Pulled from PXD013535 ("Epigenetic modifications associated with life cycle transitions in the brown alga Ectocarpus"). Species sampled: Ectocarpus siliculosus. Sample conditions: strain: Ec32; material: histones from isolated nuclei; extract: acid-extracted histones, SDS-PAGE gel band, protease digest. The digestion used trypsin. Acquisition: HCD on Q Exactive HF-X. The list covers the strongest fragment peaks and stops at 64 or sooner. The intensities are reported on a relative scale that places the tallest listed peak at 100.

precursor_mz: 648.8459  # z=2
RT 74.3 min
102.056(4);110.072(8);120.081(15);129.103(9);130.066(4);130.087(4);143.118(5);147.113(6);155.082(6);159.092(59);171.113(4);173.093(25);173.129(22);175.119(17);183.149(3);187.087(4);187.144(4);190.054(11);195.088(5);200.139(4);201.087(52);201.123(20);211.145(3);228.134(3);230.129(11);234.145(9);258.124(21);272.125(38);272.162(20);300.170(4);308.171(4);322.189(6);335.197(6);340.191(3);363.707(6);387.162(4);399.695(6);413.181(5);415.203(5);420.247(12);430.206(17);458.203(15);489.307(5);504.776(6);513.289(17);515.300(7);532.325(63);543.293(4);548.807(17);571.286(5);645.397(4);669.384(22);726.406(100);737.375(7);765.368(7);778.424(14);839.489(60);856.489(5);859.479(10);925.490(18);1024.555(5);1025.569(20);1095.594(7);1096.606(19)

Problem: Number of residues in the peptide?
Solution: Residue count: 11.

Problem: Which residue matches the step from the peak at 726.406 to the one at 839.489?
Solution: The distance between the peaks is 113.083, which fits the residue mass of leucine or isoleucine (L/I), 113.084.

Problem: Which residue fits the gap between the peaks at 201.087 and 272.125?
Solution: With a residue mass of 71.037, alanine (A) matches the gap of 71.038.

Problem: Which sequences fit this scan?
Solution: AEAWLGHPIFR
Posterior probability: 99%

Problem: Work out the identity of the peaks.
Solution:
- immonium E, 102.056
- immonium H, 110.072
- immonium F, 120.081
- int LG-CO, 143.118
- immonium W, 159.092
- int LG, 171.113
- a2, 173.093
- y1, 175.119
- int PI-CO, 183.149
- int GH, 195.088
- b2, 201.087
- int PI, 211.145
- int AW-CO, 230.129
- int AW, 258.124
- b3, 272.125
- int WL, 300.170
- int LGH, 308.171
- y2, 322.189
- y5 2+, 335.197
- y6 2+, 363.707
- y7 2+, 420.247
- a4, 430.206
- b4, 458.203
- y8-NH3 2+, 504.776
- y8 2+, 513.289
- y4-NH3, 515.300
- y4, 532.325
- a5, 543.293
- y9 2+, 548.807
- b5, 571.286
- y5, 669.384
- y6, 726.406
- a7, 737.375
- b7, 765.368
- y7, 839.489
- y8, 1025.569
- y9, 1096.606

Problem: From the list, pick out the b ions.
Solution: b2, b3, b4, b5 and b7.

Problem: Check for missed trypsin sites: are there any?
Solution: No, none.

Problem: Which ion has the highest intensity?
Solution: m/z 726.406 corresponds to y6, i.e. the last 6 residues (GHPIFR), charge 1+.